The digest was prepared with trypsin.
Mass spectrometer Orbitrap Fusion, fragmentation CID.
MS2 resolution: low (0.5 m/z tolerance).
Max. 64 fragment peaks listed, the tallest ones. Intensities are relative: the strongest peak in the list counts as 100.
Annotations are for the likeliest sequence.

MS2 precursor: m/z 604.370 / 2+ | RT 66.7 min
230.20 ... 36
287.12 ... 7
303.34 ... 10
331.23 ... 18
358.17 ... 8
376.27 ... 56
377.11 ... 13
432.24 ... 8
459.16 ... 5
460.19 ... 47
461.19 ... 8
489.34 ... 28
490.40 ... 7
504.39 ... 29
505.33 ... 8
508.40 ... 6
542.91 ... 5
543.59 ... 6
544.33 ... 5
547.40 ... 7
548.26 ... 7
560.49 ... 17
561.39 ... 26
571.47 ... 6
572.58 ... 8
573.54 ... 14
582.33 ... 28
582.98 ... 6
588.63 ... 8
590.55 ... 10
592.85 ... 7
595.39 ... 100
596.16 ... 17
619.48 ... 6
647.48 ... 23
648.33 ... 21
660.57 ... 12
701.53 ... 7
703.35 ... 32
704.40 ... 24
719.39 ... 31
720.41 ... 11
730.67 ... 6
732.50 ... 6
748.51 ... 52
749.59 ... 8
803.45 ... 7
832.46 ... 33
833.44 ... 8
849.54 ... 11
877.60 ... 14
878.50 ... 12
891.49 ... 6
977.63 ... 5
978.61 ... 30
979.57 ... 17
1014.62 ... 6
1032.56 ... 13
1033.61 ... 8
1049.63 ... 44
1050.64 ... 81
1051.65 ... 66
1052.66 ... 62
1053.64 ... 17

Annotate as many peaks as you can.
303.34: a1, 331.23: b1, 376.27: y1, 377.11: y1+i, 432.24: a2, 460.19: b2, 461.19: b2+i, 489.34: y2, 490.40: y2+i, 544.33: b3-NH3, 560.49: y3, 561.39: b3, 595.39: precursor-H2O(2+), 647.48: y4, 719.39: b5, 720.41: b5+i, 748.51: y5, 749.59: y5+i, 832.46: b6, 833.44: b6+i, 877.60: y6

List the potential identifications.
1. (+229.16)-TETSAIK(+229.16), 99%

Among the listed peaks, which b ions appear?
b1, b2, b3, b5 and b6.

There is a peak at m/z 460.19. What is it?
The m/z 460.19 peak is b2, meaning the first 2 residues (TE), charge 1+.

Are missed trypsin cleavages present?
No site was missed.

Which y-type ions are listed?
y1, y2, y3, y4, y5 and y6.